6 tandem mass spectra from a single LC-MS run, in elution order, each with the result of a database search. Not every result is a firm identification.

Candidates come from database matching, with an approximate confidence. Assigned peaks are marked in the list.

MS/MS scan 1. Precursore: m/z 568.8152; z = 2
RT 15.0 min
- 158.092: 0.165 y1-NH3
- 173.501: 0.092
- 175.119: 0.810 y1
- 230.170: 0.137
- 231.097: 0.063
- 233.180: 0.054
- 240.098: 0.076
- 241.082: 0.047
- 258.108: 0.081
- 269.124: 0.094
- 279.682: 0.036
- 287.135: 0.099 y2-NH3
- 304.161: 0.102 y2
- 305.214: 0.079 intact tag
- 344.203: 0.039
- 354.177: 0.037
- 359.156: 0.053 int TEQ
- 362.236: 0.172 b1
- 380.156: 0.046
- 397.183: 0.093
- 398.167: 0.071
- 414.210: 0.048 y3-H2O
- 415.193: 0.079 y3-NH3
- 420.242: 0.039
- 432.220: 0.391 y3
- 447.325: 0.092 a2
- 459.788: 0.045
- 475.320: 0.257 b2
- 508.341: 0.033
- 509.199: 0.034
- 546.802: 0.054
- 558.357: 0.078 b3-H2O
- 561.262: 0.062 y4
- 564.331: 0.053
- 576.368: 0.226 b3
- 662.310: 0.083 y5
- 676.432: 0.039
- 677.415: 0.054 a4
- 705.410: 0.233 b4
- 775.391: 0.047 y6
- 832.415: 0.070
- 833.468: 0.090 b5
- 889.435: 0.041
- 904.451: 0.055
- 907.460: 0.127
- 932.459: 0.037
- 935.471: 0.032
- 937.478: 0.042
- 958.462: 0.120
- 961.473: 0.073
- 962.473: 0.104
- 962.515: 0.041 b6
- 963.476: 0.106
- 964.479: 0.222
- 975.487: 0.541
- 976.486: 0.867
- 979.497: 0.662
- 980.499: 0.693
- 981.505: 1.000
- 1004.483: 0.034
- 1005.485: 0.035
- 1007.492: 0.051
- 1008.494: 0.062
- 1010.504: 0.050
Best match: [TMTpro]-GITEQER
P(correct): 95%
Share of listed intensity explained: 34%

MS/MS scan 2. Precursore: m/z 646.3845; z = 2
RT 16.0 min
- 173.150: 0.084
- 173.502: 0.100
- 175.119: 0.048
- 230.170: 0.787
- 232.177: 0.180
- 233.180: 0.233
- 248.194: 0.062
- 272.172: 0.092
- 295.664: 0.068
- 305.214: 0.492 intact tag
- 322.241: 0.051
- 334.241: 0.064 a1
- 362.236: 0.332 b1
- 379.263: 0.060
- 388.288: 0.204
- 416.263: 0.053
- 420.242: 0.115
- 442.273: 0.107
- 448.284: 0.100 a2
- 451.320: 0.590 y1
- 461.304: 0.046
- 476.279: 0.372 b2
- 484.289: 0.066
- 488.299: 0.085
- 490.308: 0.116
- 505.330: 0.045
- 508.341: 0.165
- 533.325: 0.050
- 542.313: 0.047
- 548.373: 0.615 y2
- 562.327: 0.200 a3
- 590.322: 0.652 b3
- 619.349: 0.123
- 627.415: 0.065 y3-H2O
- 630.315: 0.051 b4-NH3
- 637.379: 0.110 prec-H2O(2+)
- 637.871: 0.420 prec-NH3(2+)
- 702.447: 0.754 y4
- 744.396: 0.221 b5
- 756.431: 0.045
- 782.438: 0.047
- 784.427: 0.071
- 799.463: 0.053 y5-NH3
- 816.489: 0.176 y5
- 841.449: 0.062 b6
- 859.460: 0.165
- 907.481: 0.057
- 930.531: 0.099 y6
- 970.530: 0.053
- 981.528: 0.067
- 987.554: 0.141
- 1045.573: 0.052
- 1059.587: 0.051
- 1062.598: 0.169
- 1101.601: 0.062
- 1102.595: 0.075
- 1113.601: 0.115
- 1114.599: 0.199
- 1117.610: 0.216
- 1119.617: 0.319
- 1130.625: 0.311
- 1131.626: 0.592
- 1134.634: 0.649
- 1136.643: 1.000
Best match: [TMTpro]-GNNGPPK[TMTpro]
P(correct): 50%

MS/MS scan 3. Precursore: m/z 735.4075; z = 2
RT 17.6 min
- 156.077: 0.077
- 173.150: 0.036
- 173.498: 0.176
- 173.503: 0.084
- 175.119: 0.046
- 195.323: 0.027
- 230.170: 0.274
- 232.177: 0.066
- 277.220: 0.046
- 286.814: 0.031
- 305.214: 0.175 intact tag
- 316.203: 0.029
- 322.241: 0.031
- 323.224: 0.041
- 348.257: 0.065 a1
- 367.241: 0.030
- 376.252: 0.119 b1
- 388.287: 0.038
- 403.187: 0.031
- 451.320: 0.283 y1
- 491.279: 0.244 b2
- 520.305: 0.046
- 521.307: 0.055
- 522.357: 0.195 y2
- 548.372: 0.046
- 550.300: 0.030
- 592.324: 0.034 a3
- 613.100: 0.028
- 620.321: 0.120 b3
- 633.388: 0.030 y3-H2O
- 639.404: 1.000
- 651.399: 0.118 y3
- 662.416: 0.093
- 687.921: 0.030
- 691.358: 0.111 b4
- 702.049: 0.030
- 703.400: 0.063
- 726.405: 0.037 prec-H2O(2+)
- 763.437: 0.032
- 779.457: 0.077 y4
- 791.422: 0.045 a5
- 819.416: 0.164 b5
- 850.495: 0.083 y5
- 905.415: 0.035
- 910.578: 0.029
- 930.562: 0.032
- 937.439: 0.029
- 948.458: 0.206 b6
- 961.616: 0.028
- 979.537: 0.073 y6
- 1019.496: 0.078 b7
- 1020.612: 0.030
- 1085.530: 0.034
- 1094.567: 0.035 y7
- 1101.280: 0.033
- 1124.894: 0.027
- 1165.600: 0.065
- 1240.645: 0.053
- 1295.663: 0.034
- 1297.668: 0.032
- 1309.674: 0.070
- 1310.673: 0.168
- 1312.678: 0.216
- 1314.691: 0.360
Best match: [TMTpro]-ADEAQEAK[TMTpro]
P(correct): 98%
Share of listed intensity explained: 38%

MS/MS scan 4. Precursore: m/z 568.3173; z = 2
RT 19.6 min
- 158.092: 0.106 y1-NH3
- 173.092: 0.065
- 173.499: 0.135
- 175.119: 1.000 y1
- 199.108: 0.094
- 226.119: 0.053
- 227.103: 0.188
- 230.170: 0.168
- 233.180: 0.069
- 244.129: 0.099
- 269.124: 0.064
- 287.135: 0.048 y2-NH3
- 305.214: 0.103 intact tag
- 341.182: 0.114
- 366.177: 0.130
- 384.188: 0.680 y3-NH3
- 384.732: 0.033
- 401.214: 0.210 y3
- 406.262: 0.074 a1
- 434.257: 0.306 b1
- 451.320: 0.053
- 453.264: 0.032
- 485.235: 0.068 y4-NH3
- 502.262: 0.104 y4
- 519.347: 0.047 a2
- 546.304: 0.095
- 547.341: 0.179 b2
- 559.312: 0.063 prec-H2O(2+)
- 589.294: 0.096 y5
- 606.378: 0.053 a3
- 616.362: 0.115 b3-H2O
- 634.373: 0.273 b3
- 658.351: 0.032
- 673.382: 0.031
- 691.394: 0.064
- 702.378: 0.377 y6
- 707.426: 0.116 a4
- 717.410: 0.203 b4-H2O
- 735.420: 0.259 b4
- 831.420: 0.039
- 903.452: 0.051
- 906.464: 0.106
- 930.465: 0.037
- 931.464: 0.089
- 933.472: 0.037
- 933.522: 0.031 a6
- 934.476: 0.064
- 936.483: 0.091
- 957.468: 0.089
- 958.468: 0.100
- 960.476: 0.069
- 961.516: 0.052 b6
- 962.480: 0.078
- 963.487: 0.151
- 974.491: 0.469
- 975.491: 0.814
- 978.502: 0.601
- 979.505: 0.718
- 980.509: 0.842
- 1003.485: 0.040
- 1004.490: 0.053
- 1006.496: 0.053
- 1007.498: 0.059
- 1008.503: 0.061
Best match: [TMTpro]-ELSTPER
P(correct): 70%

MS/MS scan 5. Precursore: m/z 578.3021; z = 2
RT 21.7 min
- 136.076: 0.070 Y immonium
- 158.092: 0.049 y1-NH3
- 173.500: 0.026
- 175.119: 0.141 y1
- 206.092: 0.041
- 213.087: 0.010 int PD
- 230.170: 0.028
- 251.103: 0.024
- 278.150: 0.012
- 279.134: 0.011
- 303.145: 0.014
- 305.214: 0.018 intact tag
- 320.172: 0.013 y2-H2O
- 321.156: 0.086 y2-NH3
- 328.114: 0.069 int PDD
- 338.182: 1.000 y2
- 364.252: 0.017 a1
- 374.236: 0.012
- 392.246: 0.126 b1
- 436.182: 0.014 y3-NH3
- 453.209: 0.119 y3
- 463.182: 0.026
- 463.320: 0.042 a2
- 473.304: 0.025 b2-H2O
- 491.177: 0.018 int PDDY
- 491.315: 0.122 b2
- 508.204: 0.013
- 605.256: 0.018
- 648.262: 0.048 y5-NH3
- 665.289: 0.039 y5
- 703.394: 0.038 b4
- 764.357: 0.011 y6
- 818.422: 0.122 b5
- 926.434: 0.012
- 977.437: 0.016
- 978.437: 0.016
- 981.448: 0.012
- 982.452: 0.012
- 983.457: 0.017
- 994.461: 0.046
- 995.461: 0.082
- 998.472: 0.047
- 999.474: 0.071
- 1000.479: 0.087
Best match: [TMTpro]-SVPDDYR
P(correct): 80%

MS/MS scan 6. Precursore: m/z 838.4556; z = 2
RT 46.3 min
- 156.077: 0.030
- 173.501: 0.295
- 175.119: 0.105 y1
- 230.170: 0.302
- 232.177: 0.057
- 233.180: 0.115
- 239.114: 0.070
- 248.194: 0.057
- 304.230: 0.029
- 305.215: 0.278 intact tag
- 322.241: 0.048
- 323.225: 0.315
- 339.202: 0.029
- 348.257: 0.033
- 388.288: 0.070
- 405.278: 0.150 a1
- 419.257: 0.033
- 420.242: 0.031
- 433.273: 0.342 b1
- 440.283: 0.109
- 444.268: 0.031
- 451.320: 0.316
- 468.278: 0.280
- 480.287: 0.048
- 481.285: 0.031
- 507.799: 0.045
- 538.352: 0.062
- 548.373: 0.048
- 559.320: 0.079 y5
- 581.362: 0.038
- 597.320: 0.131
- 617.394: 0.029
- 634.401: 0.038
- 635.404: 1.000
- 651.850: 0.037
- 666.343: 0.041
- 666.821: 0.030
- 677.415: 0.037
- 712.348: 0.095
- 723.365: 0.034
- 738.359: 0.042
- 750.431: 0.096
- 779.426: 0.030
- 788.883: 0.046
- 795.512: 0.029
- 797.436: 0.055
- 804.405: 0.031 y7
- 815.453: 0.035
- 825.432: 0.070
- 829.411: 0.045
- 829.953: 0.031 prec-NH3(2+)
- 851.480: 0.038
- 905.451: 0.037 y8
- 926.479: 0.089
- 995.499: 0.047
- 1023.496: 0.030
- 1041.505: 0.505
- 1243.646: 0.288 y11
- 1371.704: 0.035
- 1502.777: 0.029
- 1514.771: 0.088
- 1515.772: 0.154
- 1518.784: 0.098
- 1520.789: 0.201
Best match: [TMTpro]-QPLQTNMPSISR
P(correct): 50%

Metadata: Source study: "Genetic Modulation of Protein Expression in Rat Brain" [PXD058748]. Species of origin: Rattus norvegicus. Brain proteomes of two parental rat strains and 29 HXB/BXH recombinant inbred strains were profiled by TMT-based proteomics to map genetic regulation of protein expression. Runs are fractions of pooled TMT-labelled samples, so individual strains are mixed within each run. Recorded for this sample: material: whole brain. Protease: trypsin. MS2 spectra: HCD, acquired on Orbitrap Fusion.